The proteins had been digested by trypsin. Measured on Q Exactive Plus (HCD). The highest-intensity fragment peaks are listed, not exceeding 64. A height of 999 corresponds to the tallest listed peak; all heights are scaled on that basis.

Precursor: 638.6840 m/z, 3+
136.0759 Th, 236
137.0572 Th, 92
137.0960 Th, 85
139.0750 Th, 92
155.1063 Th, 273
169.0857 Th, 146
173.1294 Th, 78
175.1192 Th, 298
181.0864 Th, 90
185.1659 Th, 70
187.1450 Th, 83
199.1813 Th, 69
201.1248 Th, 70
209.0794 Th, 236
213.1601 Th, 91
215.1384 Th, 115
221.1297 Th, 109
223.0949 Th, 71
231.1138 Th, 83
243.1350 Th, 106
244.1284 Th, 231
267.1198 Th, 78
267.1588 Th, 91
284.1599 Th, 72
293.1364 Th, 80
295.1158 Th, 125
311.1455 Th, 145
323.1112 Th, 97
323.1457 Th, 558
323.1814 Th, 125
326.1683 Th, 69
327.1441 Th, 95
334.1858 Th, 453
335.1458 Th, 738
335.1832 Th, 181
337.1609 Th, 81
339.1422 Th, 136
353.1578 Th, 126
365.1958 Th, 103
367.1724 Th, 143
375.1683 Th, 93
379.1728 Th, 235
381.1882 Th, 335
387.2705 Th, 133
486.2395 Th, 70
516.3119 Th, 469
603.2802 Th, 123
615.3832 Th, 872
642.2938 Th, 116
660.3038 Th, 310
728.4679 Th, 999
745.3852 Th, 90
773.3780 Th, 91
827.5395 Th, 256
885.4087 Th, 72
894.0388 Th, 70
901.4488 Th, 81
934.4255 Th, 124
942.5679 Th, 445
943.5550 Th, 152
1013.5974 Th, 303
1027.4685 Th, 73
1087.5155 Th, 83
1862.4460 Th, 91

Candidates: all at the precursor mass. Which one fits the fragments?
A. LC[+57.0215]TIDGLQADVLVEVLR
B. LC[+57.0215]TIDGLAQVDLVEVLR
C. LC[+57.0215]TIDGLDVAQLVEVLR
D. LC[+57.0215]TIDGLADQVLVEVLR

Best fit: A

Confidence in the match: very high, 98%
Assigned peaks: 175.12 (y1), 387.27 (y3), 516.31 (y4), 615.38 (y5), 728.47 (y6), 827.54 (y7), 942.57 (y8), 1013.60 (y9), 375.17 (b3), 603.28 (b5), 660.30 (b6), 773.38 (b7), 901.45 (b8), 1087.52 (b10), 642.29 (b6-H2O)